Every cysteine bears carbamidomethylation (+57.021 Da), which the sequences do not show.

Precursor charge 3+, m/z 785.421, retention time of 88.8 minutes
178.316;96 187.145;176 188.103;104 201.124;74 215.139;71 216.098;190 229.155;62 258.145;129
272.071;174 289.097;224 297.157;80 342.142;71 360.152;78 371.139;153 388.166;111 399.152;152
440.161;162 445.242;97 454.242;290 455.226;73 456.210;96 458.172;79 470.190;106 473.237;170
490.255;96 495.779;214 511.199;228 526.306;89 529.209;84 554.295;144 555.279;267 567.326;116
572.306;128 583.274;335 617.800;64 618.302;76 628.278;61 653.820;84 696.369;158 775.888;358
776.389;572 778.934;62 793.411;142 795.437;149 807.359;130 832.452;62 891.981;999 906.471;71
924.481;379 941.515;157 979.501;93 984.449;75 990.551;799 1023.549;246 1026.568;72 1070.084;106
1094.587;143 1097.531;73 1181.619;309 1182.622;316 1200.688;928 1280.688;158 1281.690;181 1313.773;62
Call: NTSGLVPEGDALPIPGAHRPGVVT
How sure: 0.90
Other possibilities: none found
PTMs: none
Formula: C103H168N30O33
Backbone bonds with an ion: 9 of 23
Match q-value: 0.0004
Protein match: Cytosolic 10-formyltetrahydrofolate dehydrogenase (ALDH1L1, O75891)
Location: 250-273
Measured neutral mass: 2353.241 Da
Peak identities:
891.981: y18^2
1200.688: y12
990.551: y10
583.274: int PEGDAL
555.279: b6-17
495.779: y10^2
216.098: b2
473.237: b5
941.515: y19^2
399.152: int PEGD
554.295: b6-18
258.145: int SGL
572.306: b6
470.190: int PEGDA
1070.084: y22^2
188.103: a2
445.242: a5
456.210: b5-17
360.152: b4
201.124: y2-18
455.226: b5-18
1026.568: y21^2
342.142: b4-18
1313.773: y13
778.934: y16^2

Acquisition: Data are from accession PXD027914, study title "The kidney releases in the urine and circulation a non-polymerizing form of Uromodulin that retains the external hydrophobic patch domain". The sample analysed here came from Homo sapiens. Digestion: chymotrypsin. Method used for fragmentation: HCD.